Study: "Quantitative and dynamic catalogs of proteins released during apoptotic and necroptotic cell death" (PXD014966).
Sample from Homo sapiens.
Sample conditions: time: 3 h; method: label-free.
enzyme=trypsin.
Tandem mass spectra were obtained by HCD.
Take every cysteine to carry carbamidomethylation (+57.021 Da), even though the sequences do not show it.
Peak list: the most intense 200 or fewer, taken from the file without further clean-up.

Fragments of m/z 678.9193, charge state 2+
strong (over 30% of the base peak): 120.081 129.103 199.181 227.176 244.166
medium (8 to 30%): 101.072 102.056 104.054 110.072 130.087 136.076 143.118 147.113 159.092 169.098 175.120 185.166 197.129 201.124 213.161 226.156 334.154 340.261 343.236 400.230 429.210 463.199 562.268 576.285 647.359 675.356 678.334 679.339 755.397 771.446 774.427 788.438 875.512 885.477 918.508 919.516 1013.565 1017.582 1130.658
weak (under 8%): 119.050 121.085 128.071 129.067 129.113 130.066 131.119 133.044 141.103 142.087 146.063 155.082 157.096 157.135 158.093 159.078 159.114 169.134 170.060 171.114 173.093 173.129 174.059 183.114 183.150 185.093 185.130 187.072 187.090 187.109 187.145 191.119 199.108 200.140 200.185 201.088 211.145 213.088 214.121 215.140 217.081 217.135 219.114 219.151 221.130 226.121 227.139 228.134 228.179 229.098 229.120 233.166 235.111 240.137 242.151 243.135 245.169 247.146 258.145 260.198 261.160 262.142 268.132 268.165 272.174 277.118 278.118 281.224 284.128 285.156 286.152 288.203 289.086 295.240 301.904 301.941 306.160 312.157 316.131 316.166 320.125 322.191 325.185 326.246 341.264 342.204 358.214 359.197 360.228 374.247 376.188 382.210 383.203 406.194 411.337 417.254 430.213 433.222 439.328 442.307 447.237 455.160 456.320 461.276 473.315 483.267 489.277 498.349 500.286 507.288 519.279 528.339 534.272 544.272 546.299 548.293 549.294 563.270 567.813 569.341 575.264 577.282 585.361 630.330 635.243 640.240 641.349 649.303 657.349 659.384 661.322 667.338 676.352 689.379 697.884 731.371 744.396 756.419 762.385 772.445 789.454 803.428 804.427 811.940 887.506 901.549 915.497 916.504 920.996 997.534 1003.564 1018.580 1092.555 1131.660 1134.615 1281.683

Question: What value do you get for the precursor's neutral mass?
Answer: Multiplying (m/z − 1.00728) by 2 gives a neutral mass of 1355.824 Da.

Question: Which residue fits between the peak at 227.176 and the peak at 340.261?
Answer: A gap of 113.085 fits leucine or isoleucine (L/I), residue mass 113.084.

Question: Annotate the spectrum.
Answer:
mz,ion
102.056,immonium E
120.081,immonium F
121.085,immonium F iso1
129.103,y1-H2O
130.087,y1-NH3
147.113,y1
159.092,immonium W
169.134,int VP-CO
185.166,int LV-CO
197.129,int VP
199.181,a2
200.185,a2 iso1
213.161,int LV
215.140,int EI-CO
219.151,int VF-CO
226.156,y2-H2O
227.139,y2-NH3
227.176,b2
228.179,b2 iso1
243.135,int EI
244.166,y2
245.169,y2 iso1
247.146,int VF
306.160,int FW-CO
316.131,int WE
326.246,int LLV
334.154,int FW
340.261,b3
341.264,b3 iso1
342.204,int EIV
343.236,y3
360.228,int LVF
411.337,a4
433.222,int VFW
439.328,b4
456.320,y4
463.199,int FWE
473.315,int LLVF
500.286,y8-H2O(2+)
562.268,int VFWE
563.270,int VFWE iso1
576.285,int FWEI
585.361,y5
771.446,y6
772.445,y6 iso1
918.508,y7
919.516,y7 iso1
1017.582,y8
1018.580,y8 iso1
1130.658,y9
1131.660,y9 iso1

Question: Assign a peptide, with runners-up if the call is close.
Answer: LLLVFWEIVPK (prob. 0.99)